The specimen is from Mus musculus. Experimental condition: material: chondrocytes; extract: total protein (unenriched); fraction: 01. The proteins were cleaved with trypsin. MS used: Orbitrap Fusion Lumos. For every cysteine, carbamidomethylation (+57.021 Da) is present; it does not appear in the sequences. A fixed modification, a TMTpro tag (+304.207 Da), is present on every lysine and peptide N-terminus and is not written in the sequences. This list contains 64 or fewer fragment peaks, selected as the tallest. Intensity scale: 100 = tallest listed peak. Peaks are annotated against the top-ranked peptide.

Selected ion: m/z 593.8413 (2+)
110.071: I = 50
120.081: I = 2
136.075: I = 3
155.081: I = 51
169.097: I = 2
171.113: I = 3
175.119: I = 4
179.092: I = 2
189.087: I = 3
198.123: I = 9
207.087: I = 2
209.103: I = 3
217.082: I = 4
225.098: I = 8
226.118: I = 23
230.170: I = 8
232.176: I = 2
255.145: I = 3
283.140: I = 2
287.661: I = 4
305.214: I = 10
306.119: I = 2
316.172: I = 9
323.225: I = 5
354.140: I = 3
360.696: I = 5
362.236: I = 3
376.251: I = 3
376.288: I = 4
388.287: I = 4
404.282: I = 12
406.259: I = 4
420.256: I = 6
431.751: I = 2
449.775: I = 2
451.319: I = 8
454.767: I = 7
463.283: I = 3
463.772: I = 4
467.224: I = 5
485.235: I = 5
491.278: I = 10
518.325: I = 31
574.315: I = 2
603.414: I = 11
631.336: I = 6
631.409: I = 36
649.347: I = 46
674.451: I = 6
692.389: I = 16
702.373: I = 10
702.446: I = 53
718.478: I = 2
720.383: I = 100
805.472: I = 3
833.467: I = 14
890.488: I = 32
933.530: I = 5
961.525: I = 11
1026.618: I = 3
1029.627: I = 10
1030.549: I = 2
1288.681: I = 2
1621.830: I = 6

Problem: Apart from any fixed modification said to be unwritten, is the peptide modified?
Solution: No.

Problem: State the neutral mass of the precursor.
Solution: 1185.668 Da, from (m/z − 1.00728) × 2.

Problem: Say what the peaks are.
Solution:
- 110.071: immonium H
- 305.214: whole tag
- 354.140: internal-HSE
- 376.288: a1
- 404.282: b1
- 420.256: b5++
- 454.767: b6-H2O++
- 463.772: b6++
- 467.224: y4-H2O
- 485.235: y4
- 518.325: b2
- 603.414: a3
- 631.409: b3
- 674.451: a4
- 702.446: b4

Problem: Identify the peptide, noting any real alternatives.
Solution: VNLAHSEI
Assignment confidence: highly likely, 95%
Also possible: nothing close

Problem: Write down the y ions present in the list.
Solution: y4.